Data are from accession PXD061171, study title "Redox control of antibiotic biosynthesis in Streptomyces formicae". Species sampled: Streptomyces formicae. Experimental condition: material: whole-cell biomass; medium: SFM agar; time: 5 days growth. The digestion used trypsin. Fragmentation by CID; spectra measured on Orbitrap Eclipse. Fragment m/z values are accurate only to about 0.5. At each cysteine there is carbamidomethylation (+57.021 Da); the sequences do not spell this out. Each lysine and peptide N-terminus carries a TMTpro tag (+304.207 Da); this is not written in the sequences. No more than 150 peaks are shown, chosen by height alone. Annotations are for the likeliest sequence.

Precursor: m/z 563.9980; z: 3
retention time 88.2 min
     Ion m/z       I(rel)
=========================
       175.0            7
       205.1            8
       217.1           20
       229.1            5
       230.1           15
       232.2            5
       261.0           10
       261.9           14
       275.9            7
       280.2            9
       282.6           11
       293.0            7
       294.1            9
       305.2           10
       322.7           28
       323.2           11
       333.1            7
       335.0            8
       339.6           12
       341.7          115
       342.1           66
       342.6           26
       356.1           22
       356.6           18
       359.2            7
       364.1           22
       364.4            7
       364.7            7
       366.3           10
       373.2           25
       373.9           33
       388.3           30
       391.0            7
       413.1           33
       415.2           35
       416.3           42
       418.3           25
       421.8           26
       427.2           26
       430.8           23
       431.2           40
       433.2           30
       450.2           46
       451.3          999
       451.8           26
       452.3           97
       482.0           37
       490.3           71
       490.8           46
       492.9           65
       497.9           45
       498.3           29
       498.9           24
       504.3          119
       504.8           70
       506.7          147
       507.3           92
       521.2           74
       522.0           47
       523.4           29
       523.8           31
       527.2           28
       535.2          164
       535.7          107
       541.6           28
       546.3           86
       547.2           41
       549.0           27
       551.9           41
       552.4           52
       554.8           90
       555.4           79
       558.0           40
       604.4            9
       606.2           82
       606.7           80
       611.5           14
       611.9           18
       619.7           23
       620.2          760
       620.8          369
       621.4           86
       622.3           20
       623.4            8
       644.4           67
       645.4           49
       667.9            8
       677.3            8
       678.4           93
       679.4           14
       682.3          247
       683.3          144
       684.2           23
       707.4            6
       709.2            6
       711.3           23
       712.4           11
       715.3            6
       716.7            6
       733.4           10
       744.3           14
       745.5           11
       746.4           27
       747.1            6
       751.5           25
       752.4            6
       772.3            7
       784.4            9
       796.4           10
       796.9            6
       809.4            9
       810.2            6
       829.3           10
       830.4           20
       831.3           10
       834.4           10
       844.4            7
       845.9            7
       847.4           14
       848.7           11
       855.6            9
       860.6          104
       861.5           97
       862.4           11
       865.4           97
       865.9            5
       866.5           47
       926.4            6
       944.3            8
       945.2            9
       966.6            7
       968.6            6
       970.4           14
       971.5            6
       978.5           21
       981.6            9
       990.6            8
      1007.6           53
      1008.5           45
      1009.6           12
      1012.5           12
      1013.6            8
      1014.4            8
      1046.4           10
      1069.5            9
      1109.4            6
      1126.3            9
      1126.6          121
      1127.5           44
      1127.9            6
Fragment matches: 451.3 y1 | 621.4 y3 | 678.4 y4 | 418.3 b1 | 751.5 b4 | 865.4 b5 | 506.7 b6++ | 535.2 b7++ | 620.2 b9++ | 546.3 y2-H2O | 554.8 b8-H2O++ | 1126.6 b8 or y8-NH3 | 622.3 y3 isotope | 679.4 y4 isotope | 752.4 b4 isotope
Candidate sequences:
- LEGFNFGGIK [confident]
PTMs: only the fixed ones; Chemical formula: C67[13C]14H126N14[15N]4O20; From protein: Cysteine synthase (KY5_3864c, A0A291QB69); Organism: Streptomyces formicae; Residues whose order the peaks leave open: E2-F4, G8-I9